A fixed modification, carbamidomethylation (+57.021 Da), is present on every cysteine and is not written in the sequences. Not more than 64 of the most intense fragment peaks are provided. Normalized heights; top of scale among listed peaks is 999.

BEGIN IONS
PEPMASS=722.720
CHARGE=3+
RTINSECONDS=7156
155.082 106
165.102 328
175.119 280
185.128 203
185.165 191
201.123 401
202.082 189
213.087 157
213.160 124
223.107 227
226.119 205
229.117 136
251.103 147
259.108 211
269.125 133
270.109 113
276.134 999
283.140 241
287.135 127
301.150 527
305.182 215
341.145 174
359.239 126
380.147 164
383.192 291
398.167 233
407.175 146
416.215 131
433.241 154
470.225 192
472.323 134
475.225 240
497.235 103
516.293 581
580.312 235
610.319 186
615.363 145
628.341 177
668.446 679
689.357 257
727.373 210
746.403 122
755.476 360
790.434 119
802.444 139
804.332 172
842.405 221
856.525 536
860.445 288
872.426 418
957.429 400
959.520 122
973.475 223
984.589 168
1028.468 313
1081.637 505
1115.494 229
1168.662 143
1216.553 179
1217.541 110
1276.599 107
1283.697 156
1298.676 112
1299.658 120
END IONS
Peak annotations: y1 +R = 175.12 | y3 +LA = 359.24 | y4 +I = 472.32 | y6 +PV = 668.45 | y7 +S = 755.48 | y8 +T = 856.53 | y9 +Q = 984.59 | y10 +P = 1081.64 | y11 +S = 1168.66 | y12 +D = 1283.70 | b2 +NS = 202.08 | b3 +V = 301.15 | b3-H2O = 283.14 | int. DPG = 270.11 | int. DPGL = 383.19 | int. PGLDS = 470.23 | int. PQTSPV = 610.32
First choice: NSVLSDPGLDSPQTSPVILAR
Estimated confidence: very strong
Modified residues: none | Calculated monoisotopic mass: 2165.1328 Da | Matched intensity: 32% | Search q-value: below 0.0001 | From protein: Rho guanine nucleotide exchange factor 11 (Arhgef11, Q68FM7) | Taxon: Mus musculus | Order taken from the database: N1-S2, L4-L9, P16-V17, L19-A20

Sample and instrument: The sample material stems from Mus musculus. Recorded for this sample: material: whole brain lysate immunoprecipitate; treatment: control IgG IP; extract: gel plug in-gel tryptic digest. The enzyme used for digestion was trypsin. MS/MS acquired on Q Exactive Plus.